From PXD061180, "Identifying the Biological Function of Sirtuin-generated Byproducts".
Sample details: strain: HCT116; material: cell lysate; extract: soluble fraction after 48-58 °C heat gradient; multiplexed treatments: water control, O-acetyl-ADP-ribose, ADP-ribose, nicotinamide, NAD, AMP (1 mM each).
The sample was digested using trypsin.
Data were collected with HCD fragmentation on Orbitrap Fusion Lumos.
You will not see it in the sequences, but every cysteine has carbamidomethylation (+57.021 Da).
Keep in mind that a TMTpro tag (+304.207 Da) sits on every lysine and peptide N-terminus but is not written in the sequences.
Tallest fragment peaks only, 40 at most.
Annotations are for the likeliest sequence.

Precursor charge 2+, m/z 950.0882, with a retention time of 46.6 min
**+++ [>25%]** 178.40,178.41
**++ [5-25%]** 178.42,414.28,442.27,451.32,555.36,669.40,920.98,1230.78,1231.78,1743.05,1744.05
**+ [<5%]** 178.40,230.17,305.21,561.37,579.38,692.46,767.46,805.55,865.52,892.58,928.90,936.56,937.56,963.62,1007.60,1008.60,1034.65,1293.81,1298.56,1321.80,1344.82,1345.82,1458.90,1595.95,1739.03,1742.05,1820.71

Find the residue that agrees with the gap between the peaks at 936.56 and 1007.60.
The distance between the peaks is 71.04, which fits the residue mass of alanine (A), 71.04.

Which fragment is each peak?
305.21 -> intact tag | 414.28 -> a1 | 442.27 -> b1 | 451.32 -> y1 | 555.36 -> b2 | 561.37 -> y2-H2O | 579.38 -> y2 | 669.40 -> b3 | 692.46 -> y3 | 805.55 -> y4 | 865.52 -> b5 | 892.58 -> y5 | 936.56 -> b6 | 963.62 -> y6 | 1007.60 -> b7 | 1034.65 -> y7 | 1230.78 -> y9 | 1344.82 -> y10

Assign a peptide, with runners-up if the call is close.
{"HINPVAASLIQK": 0.99}

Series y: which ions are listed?
y1, y2, y3, y4, y5, y6, y7, y9 and y10.

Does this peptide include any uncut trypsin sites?
No site was missed.